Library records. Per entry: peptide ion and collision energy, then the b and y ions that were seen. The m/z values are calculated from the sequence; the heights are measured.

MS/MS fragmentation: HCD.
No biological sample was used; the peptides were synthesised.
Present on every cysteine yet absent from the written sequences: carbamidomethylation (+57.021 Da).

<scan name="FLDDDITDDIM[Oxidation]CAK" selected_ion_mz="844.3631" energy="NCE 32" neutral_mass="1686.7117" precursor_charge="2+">
<peakList>
  <ion MZ="147.1128" relInt="119" ann="y1"/>
  <ion MZ="218.1499" relInt="120" ann="y2"/>
  <ion MZ="261.1598" relInt="467" ann="b2"/>
  <ion MZ="376.1867" relInt="187" ann="b3"/>
  <ion MZ="378.1806" relInt="345" ann="y3"/>
  <ion MZ="491.2137" relInt="167" ann="b4"/>
  <ion MZ="525.2159" relInt="377" ann="y4"/>
  <ion MZ="606.2406" relInt="289" ann="b5"/>
  <ion MZ="638.3000" relInt="205" ann="y5"/>
  <ion MZ="753.3270" relInt="187" ann="y6"/>
  <ion MZ="868.3539" relInt="197" ann="y7"/>
  <ion MZ="969.4016" relInt="999" ann="y8"/>
  <ion MZ="1082.4857" relInt="291" ann="y9"/>
  <ion MZ="1197.5126" relInt="142" ann="y10"/>
  <ion MZ="1312.5396" relInt="121" ann="y11"/>
  <ion MZ="1427.5665" relInt="310" ann="y12"/>
</peakList>
</scan>

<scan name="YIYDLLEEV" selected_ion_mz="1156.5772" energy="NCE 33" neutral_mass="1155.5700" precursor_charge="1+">
<peakList>
  <ion MZ="118.0863" relInt="53" ann="y1"/>
  <ion MZ="277.1547" relInt="999" ann="b2"/>
  <ion MZ="440.2180" relInt="117" ann="b3"/>
  <ion MZ="555.2449" relInt="932" ann="b4"/>
  <ion MZ="668.3290" relInt="315" ann="b5"/>
  <ion MZ="781.4131" relInt="63" ann="b6"/>
</peakList>
</scan>

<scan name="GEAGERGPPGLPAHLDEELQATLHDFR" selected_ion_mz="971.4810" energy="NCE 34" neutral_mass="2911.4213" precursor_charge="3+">
<peakList>
  <ion MZ="175.1190" relInt="167" ann="y1"/>
  <ion MZ="187.0713" relInt="53" ann="b2"/>
  <ion MZ="258.1085" relInt="26" ann="b3"/>
  <ion MZ="322.1874" relInt="999" ann="y2"/>
  <ion MZ="437.2143" relInt="128" ann="y3"/>
  <ion MZ="511.2567" relInt="124" ann="b11 2+"/>
  <ion MZ="559.7831" relInt="53" ann="b12 2+"/>
  <ion MZ="574.2732" relInt="185" ann="y4"/>
  <ion MZ="595.3016" relInt="67" ann="b13 2+"/>
  <ion MZ="600.2736" relInt="92" ann="b6"/>
  <ion MZ="615.3173" relInt="28" ann="y10 2+"/>
  <ion MZ="657.2951" relInt="72" ann="b7"/>
  <ion MZ="663.8311" relInt="451" ann="b14 2+"/>
  <ion MZ="687.3573" relInt="138" ann="y5"/>
  <ion MZ="720.3731" relInt="192" ann="b15 2+"/>
  <ion MZ="737.3521" relInt="39" ann="y12 2+"/>
  <ion MZ="754.3478" relInt="61" ann="b8"/>
  <ion MZ="777.8866" relInt="426" ann="b16 2+"/>
  <ion MZ="788.4050" relInt="222" ann="y6"/>
  <ion MZ="842.4079" relInt="253" ann="b17 2+"/>
  <ion MZ="859.4421" relInt="337" ann="y7"/>
  <ion MZ="862.4235" relInt="180" ann="y14 2+"/>
  <ion MZ="897.9421" relInt="40" ann="y15 2+"/>
  <ion MZ="906.9292" relInt="339" ann="b18 2+"/>
  <ion MZ="908.4221" relInt="217" ann="b10"/>
  <ion MZ="946.4685" relInt="211" ann="y16 2+"/>
  <ion MZ="963.4713" relInt="168" ann="b19 2+"/>
  <ion MZ="987.5007" relInt="351" ann="y8"/>
  <ion MZ="1021.5061" relInt="791" ann="b11"/>
  <ion MZ="1027.5005" relInt="143" ann="b20 2+"/>
  <ion MZ="1063.0190" relInt="87" ann="b21 2+"/>
  <ion MZ="1100.5847" relInt="255" ann="y9"/>
  <ion MZ="1113.5430" relInt="67" ann="b22 2+"/>
  <ion MZ="1157.0847" relInt="38" ann="y21 2+"/>
  <ion MZ="1189.5961" relInt="624" ann="b13"/>
  <ion MZ="1229.6273" relInt="167" ann="y10"/>
  <ion MZ="1296.1279" relInt="179" ann="b25 2+"/>
  <ion MZ="1326.6549" relInt="77" ann="b14"/>
  <ion MZ="1358.6699" relInt="229" ann="y11"/>
  <ion MZ="1473.6969" relInt="450" ann="y12"/>
  <ion MZ="1554.7660" relInt="46" ann="b16"/>
  <ion MZ="1586.7809" relInt="237" ann="y13"/>
  <ion MZ="1723.8398" relInt="44" ann="y14"/>
</peakList>
</scan>

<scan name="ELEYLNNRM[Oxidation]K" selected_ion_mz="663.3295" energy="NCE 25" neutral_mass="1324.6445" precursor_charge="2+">
<peakList>
  <ion MZ="147.1128" relInt="88" ann="y1"/>
  <ion MZ="243.1339" relInt="548" ann="b2"/>
  <ion MZ="294.1482" relInt="122" ann="y2"/>
  <ion MZ="339.6712" relInt="13" ann="y5 2+"/>
  <ion MZ="372.1765" relInt="575" ann="b3"/>
  <ion MZ="396.2133" relInt="57" ann="y6 2+"/>
  <ion MZ="450.2493" relInt="79" ann="y3"/>
  <ion MZ="477.7449" relInt="803" ann="y7 2+"/>
  <ion MZ="516.7591" relInt="13" ann="b8 2+"/>
  <ion MZ="535.2399" relInt="235" ann="b4"/>
  <ion MZ="542.2662" relInt="999" ann="y8 2+"/>
  <ion MZ="564.2922" relInt="199" ann="y4"/>
  <ion MZ="590.2768" relInt="45" ann="b9 2+"/>
  <ion MZ="598.8082" relInt="592" ann="y9 2+"/>
  <ion MZ="648.3239" relInt="164" ann="b5"/>
  <ion MZ="678.3351" relInt="921" ann="y5"/>
  <ion MZ="762.3668" relInt="30" ann="b6"/>
  <ion MZ="791.4193" relInt="655" ann="y6"/>
  <ion MZ="954.4825" relInt="623" ann="y7"/>
  <ion MZ="1032.5109" relInt="94" ann="b8"/>
  <ion MZ="1083.5251" relInt="384" ann="y8"/>
  <ion MZ="1179.5463" relInt="75" ann="b9"/>
</peakList>
</scan>

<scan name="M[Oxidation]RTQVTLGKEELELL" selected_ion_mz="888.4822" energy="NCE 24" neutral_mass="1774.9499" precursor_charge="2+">
<peakList>
  <ion MZ="132.1019" relInt="8" ann="y1"/>
  <ion MZ="245.1860" relInt="27" ann="y2"/>
  <ion MZ="304.1438" relInt="24" ann="b2"/>
  <ion MZ="374.2286" relInt="15" ann="y3"/>
  <ion MZ="405.1915" relInt="10" ann="b3"/>
  <ion MZ="487.3126" relInt="20" ann="y4"/>
  <ion MZ="516.2869" relInt="8" ann="b9 2+"/>
  <ion MZ="533.2501" relInt="41" ann="b4"/>
  <ion MZ="580.8082" relInt="33" ann="b10 2+"/>
  <ion MZ="616.3552" relInt="13" ann="y5"/>
  <ion MZ="632.3185" relInt="210" ann="b5"/>
  <ion MZ="645.3295" relInt="155" ann="b11 2+"/>
  <ion MZ="701.8716" relInt="225" ann="b12 2+"/>
  <ion MZ="733.3661" relInt="101" ann="b6"/>
  <ion MZ="745.3978" relInt="29" ann="y6"/>
  <ion MZ="766.3929" relInt="691" ann="b13 2+"/>
  <ion MZ="822.9349" relInt="999" ann="b14 2+"/>
  <ion MZ="846.4502" relInt="300" ann="b7"/>
  <ion MZ="873.4928" relInt="22" ann="y7"/>
  <ion MZ="903.4717" relInt="79" ann="b8"/>
  <ion MZ="930.5142" relInt="67" ann="y8"/>
  <ion MZ="1031.5667" relInt="85" ann="b9"/>
  <ion MZ="1043.5983" relInt="22" ann="y9"/>
  <ion MZ="1144.6460" relInt="49" ann="y10"/>
  <ion MZ="1160.6093" relInt="54" ann="b10"/>
  <ion MZ="1289.6519" relInt="28" ann="b11"/>
  <ion MZ="1402.7358" relInt="20" ann="b12"/>
  <ion MZ="1472.8207" relInt="13" ann="y13"/>
</peakList>
</scan>

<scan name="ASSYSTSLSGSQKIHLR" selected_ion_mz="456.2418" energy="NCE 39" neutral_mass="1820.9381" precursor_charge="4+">
<peakList>
  <ion MZ="159.0764" relInt="262" ann="b2"/>
  <ion MZ="175.1190" relInt="669" ann="y1"/>
  <ion MZ="213.1346" relInt="19" ann="y3 2+"/>
  <ion MZ="246.1084" relInt="25" ann="b3"/>
  <ion MZ="269.6766" relInt="20" ann="y4 2+"/>
  <ion MZ="288.2030" relInt="331" ann="y2"/>
  <ion MZ="333.7241" relInt="58" ann="y5 2+"/>
  <ion MZ="342.5332" relInt="26" ann="y9 3+"/>
  <ion MZ="397.7534" relInt="28" ann="y6 2+"/>
  <ion MZ="409.1718" relInt="22" ann="b4"/>
  <ion MZ="409.2386" relInt="30" ann="y11 3+"/>
  <ion MZ="425.2619" relInt="999" ann="y3"/>
  <ion MZ="441.2694" relInt="177" ann="y7 2+"/>
  <ion MZ="469.7802" relInt="285" ann="y8 2+"/>
  <ion MZ="513.2961" relInt="726" ann="y9 2+"/>
  <ion MZ="538.3460" relInt="878" ann="y4"/>
  <ion MZ="569.8382" relInt="161" ann="y10 2+"/>
  <ion MZ="584.3076" relInt="27" ann="y16 3+"/>
  <ion MZ="613.3542" relInt="146" ann="y11 2+"/>
  <ion MZ="663.8781" relInt="67" ann="y12 2+"/>
  <ion MZ="666.4410" relInt="561" ann="y5"/>
  <ion MZ="707.3940" relInt="79" ann="y13 2+"/>
  <ion MZ="794.4995" relInt="180" ann="y6"/>
  <ion MZ="881.5316" relInt="150" ann="y7"/>
  <ion MZ="938.5530" relInt="264" ann="y8"/>
  <ion MZ="1025.5851" relInt="464" ann="y9"/>
  <ion MZ="1138.6691" relInt="62" ann="y10"/>
  <ion MZ="1225.7012" relInt="63" ann="y11"/>
</peakList>
</scan>

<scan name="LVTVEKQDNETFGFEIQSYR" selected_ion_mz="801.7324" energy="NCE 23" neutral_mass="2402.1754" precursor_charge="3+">
<peakList>
  <ion MZ="175.1190" relInt="54" ann="y1"/>
  <ion MZ="213.1598" relInt="374" ann="b2"/>
  <ion MZ="314.2074" relInt="107" ann="b3"/>
  <ion MZ="338.1823" relInt="57" ann="y2"/>
  <ion MZ="425.2143" relInt="286" ann="y3"/>
  <ion MZ="471.7376" relInt="125" ann="y7 2+"/>
  <ion MZ="500.2484" relInt="54" ann="y8 2+"/>
  <ion MZ="542.3184" relInt="38" ann="b5"/>
  <ion MZ="553.2729" relInt="378" ann="y4"/>
  <ion MZ="573.7825" relInt="215" ann="y9 2+"/>
  <ion MZ="578.7958" relInt="144" ann="b10 2+"/>
  <ion MZ="624.3064" relInt="128" ann="y10 2+"/>
  <ion MZ="629.3197" relInt="297" ann="b11 2+"/>
  <ion MZ="666.3569" relInt="352" ann="y5"/>
  <ion MZ="731.3646" relInt="205" ann="b13 2+"/>
  <ion MZ="795.3995" relInt="477" ann="y6"/>
  <ion MZ="804.8989" relInt="53" ann="b14 2+"/>
  <ion MZ="869.4202" relInt="144" ann="b15 2+"/>
  <ion MZ="913.4989" relInt="36" ann="b8"/>
  <ion MZ="942.4680" relInt="319" ann="y7"/>
  <ion MZ="995.9607" relInt="121" ann="y16 2+"/>
  <ion MZ="999.4894" relInt="999" ann="y8"/>
  <ion MZ="1027.5419" relInt="44" ann="b9"/>
  <ion MZ="1045.4949" relInt="210" ann="y17 2+"/>
  <ion MZ="1096.0188" relInt="723" ann="y18 2+"/>
  <ion MZ="1146.5579" relInt="357" ann="y9"/>
  <ion MZ="1156.5845" relInt="59" ann="b10"/>
  <ion MZ="1247.6055" relInt="99" ann="y10"/>
  <ion MZ="1257.6321" relInt="113" ann="b11"/>
</peakList>
</scan>

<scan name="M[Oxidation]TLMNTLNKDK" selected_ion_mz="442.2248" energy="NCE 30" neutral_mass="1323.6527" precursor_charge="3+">
<peakList>
  <ion MZ="147.1128" relInt="532" ann="y1"/>
  <ion MZ="249.0903" relInt="195" ann="b2"/>
  <ion MZ="252.6425" relInt="54" ann="y4 2+"/>
  <ion MZ="262.1397" relInt="277" ann="y2"/>
  <ion MZ="309.1845" relInt="44" ann="y5 2+"/>
  <ion MZ="359.7083" relInt="52" ann="y6 2+"/>
  <ion MZ="362.1744" relInt="118" ann="b3"/>
  <ion MZ="390.2347" relInt="134" ann="y3"/>
  <ion MZ="416.7298" relInt="304" ann="y7 2+"/>
  <ion MZ="482.2500" relInt="999" ann="y8 2+"/>
  <ion MZ="504.2776" relInt="899" ann="y4"/>
  <ion MZ="538.7921" relInt="760" ann="y9 2+"/>
  <ion MZ="589.3159" relInt="77" ann="y10 2+"/>
  <ion MZ="617.3617" relInt="409" ann="y5"/>
  <ion MZ="718.4094" relInt="332" ann="y6"/>
  <ion MZ="832.4523" relInt="564" ann="y7"/>
  <ion MZ="963.4928" relInt="300" ann="y8"/>
</peakList>
</scan>

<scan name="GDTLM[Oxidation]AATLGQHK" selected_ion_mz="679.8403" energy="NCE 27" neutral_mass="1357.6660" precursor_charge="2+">
<peakList>
  <ion MZ="147.1128" relInt="162" ann="y1"/>
  <ion MZ="274.1034" relInt="510" ann="b3"/>
  <ion MZ="284.1717" relInt="243" ann="y2"/>
  <ion MZ="387.1874" relInt="221" ann="b4"/>
  <ion MZ="412.2303" relInt="54" ann="y3"/>
  <ion MZ="469.2518" relInt="502" ann="y4"/>
  <ion MZ="486.7502" relInt="353" ann="y9 2+"/>
  <ion MZ="534.2228" relInt="195" ann="b5"/>
  <ion MZ="543.2922" relInt="337" ann="y10 2+"/>
  <ion MZ="582.3358" relInt="251" ann="y5"/>
  <ion MZ="593.8161" relInt="505" ann="y11 2+"/>
  <ion MZ="605.2599" relInt="146" ann="b6"/>
  <ion MZ="651.3295" relInt="58" ann="y12 2+"/>
  <ion MZ="676.2971" relInt="119" ann="b7"/>
  <ion MZ="683.3835" relInt="642" ann="y6"/>
  <ion MZ="754.4206" relInt="639" ann="y7"/>
  <ion MZ="777.3447" relInt="67" ann="b8"/>
  <ion MZ="825.4577" relInt="999" ann="y8"/>
  <ion MZ="890.4288" relInt="52" ann="b9"/>
  <ion MZ="972.4931" relInt="900" ann="y9"/>
  <ion MZ="1075.5088" relInt="22" ann="b11"/>
  <ion MZ="1085.5771" relInt="71" ann="y10"/>
  <ion MZ="1212.5677" relInt="64" ann="b12"/>
</peakList>
</scan>

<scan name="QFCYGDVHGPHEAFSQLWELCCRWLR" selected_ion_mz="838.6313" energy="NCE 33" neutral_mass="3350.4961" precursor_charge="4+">
<peakList>
  <ion MZ="175.1190" relInt="800" ann="y1"/>
  <ion MZ="276.1343" relInt="470" ann="b2"/>
  <ion MZ="436.1649" relInt="243" ann="b3"/>
  <ion MZ="474.2823" relInt="178" ann="y3"/>
  <ion MZ="532.2681" relInt="176" ann="y7 2+"/>
  <ion MZ="731.0156" relInt="161" ann="y16 3+"/>
  <ion MZ="746.3710" relInt="166" ann="y10 2+"/>
  <ion MZ="763.3666" relInt="186" ann="y17 3+"/>
  <ion MZ="782.3737" relInt="456" ann="y18 3+"/>
  <ion MZ="828.0601" relInt="712" ann="y19 3+"/>
  <ion MZ="853.9163" relInt="225" ann="y12 2+"/>
  <ion MZ="861.0828" relInt="557" ann="y20 3+"/>
  <ion MZ="899.4252" relInt="208" ann="y21 3+"/>
  <ion MZ="918.4323" relInt="716" ann="y22 3+"/>
  <ion MZ="927.4506" relInt="423" ann="y13 2+"/>
  <ion MZ="962.9691" relInt="844" ann="y14 2+"/>
  <ion MZ="972.7867" relInt="860" ann="y23 3+"/>
  <ion MZ="1026.1302" relInt="341" ann="y24 3+"/>
  <ion MZ="1027.4904" relInt="839" ann="y15 2+"/>
  <ion MZ="1096.0199" relInt="244" ann="y16 2+"/>
  <ion MZ="1144.5463" relInt="480" ann="y17 2+"/>
  <ion MZ="1173.0570" relInt="999" ann="y18 2+"/>
  <ion MZ="1241.5864" relInt="195" ann="y19 2+"/>
</peakList>
</scan>

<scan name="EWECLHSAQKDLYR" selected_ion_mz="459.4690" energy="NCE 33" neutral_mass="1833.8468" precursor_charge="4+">
<peakList>
  <ion MZ="175.1190" relInt="246" ann="y1"/>
  <ion MZ="338.1823" relInt="277" ann="y2"/>
  <ion MZ="347.6978" relInt="108" ann="y5 2+"/>
  <ion MZ="373.1965" relInt="124" ann="y9 3+"/>
  <ion MZ="410.8912" relInt="59" ann="y10 3+"/>
  <ion MZ="411.7271" relInt="24" ann="y6 2+"/>
  <ion MZ="447.2456" relInt="65" ann="y7 2+"/>
  <ion MZ="451.2664" relInt="624" ann="y3"/>
  <ion MZ="462.2032" relInt="25" ann="b11 3+"/>
  <ion MZ="464.2347" relInt="240" ann="y11 3+"/>
  <ion MZ="490.7616" relInt="340" ann="y8 2+"/>
  <ion MZ="507.2489" relInt="70" ann="y12 3+"/>
  <ion MZ="559.2911" relInt="513" ann="y9 2+"/>
  <ion MZ="566.2933" relInt="999" ann="y4"/>
  <ion MZ="615.8331" relInt="184" ann="y10 2+"/>
  <ion MZ="694.3882" relInt="358" ann="y5"/>
  <ion MZ="695.8484" relInt="85" ann="y11 2+"/>
  <ion MZ="760.3698" relInt="32" ann="y12 2+"/>
  <ion MZ="893.4839" relInt="87" ann="y7"/>
  <ion MZ="980.5160" relInt="189" ann="y8"/>
</peakList>
</scan>

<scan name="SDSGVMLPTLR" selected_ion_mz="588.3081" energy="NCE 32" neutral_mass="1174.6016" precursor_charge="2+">
<peakList>
  <ion MZ="175.1190" relInt="53" ann="y1"/>
  <ion MZ="203.0663" relInt="167" ann="b2"/>
  <ion MZ="288.2030" relInt="11" ann="y2"/>
  <ion MZ="290.0983" relInt="48" ann="b3"/>
  <ion MZ="300.1974" relInt="3" ann="y5 2+"/>
  <ion MZ="347.1198" relInt="106" ann="b4"/>
  <ion MZ="389.2507" relInt="12" ann="y3"/>
  <ion MZ="446.1881" relInt="83" ann="b5"/>
  <ion MZ="486.3035" relInt="539" ann="y4"/>
  <ion MZ="577.2286" relInt="22" ann="b6"/>
  <ion MZ="599.3875" relInt="336" ann="y5"/>
  <ion MZ="690.3127" relInt="11" ann="b7"/>
  <ion MZ="730.4280" relInt="999" ann="y6"/>
  <ion MZ="829.4964" relInt="123" ann="y7"/>
  <ion MZ="886.5179" relInt="175" ann="y8"/>
  <ion MZ="973.5499" relInt="147" ann="y9"/>
  <ion MZ="1088.5769" relInt="4" ann="y10"/>
</peakList>
</scan>

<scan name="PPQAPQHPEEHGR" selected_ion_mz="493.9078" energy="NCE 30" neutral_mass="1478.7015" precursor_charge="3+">
<peakList>
  <ion MZ="175.1190" relInt="81" ann="y1"/>
  <ion MZ="195.1128" relInt="30" ann="b2"/>
  <ion MZ="232.1404" relInt="25" ann="y2"/>
  <ion MZ="323.1714" relInt="56" ann="b3"/>
  <ion MZ="362.6723" relInt="953" ann="y6 2+"/>
  <ion MZ="369.1993" relInt="137" ann="y3"/>
  <ion MZ="378.6930" relInt="139" ann="b7 2+"/>
  <ion MZ="394.2085" relInt="175" ann="b4"/>
  <ion MZ="431.2017" relInt="122" ann="y7 2+"/>
  <ion MZ="491.2613" relInt="21" ann="b5"/>
  <ion MZ="491.7407" relInt="25" ann="b9 2+"/>
  <ion MZ="498.2419" relInt="195" ann="y4"/>
  <ion MZ="543.7574" relInt="356" ann="y9 2+"/>
  <ion MZ="579.2759" relInt="333" ann="y10 2+"/>
  <ion MZ="619.3198" relInt="454" ann="b6"/>
  <ion MZ="627.2845" relInt="177" ann="y5"/>
  <ion MZ="643.3052" relInt="125" ann="y11 2+"/>
  <ion MZ="691.8316" relInt="639" ann="y12 2+"/>
  <ion MZ="724.3373" relInt="999" ann="y6"/>
  <ion MZ="756.3787" relInt="323" ann="b7"/>
  <ion MZ="861.3962" relInt="107" ann="y7"/>
  <ion MZ="1086.5076" relInt="129" ann="y9"/>
</peakList>
</scan>

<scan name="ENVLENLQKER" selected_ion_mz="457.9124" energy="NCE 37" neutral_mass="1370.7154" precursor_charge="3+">
<peakList>
  <ion MZ="175.1190" relInt="645" ann="y1"/>
  <ion MZ="216.6319" relInt="16" ann="y3 2+"/>
  <ion MZ="244.0928" relInt="551" ann="b2"/>
  <ion MZ="280.6612" relInt="30" ann="y4 2+"/>
  <ion MZ="304.1616" relInt="467" ann="y2"/>
  <ion MZ="337.2032" relInt="185" ann="y5 2+"/>
  <ion MZ="343.1612" relInt="35" ann="b3"/>
  <ion MZ="394.2247" relInt="380" ann="y6 2+"/>
  <ion MZ="432.2565" relInt="808" ann="y3"/>
  <ion MZ="456.2453" relInt="19" ann="b4"/>
  <ion MZ="458.7460" relInt="365" ann="y7 2+"/>
  <ion MZ="515.2880" relInt="404" ann="y8 2+"/>
  <ion MZ="560.3151" relInt="999" ann="y4"/>
  <ion MZ="564.8222" relInt="39" ann="y9 2+"/>
  <ion MZ="585.2878" relInt="8" ann="b5"/>
  <ion MZ="673.3992" relInt="587" ann="y5"/>
  <ion MZ="787.4421" relInt="737" ann="y6"/>
  <ion MZ="916.4847" relInt="511" ann="y7"/>
  <ion MZ="1029.5687" relInt="124" ann="y8"/>
</peakList>
</scan>